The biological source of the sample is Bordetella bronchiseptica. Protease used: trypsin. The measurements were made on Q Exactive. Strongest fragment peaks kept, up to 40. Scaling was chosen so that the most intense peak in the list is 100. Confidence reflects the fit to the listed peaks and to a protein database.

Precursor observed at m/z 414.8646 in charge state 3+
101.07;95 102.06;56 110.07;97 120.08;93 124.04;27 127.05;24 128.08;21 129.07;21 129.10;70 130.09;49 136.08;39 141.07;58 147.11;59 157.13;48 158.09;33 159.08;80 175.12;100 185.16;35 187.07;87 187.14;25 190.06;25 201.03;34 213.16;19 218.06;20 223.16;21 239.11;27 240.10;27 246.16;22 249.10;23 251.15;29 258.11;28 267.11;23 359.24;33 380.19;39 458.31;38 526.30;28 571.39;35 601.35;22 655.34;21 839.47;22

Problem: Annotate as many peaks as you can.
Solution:
102.06  imm. E
110.07  imm. H
129.10  y1-H2O
130.09  y1-NH3
147.11  y1
190.06  a2
218.06  b2
526.30  y4
655.34  y5
839.47  y7

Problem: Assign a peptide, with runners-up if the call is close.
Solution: GC(cam)GEALEHLEK
How sure: high
Alternatives: nothing close

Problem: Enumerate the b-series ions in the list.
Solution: b2.

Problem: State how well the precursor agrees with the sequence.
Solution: Calculated m/z 414.8643 implies an error of +0.8 ppm.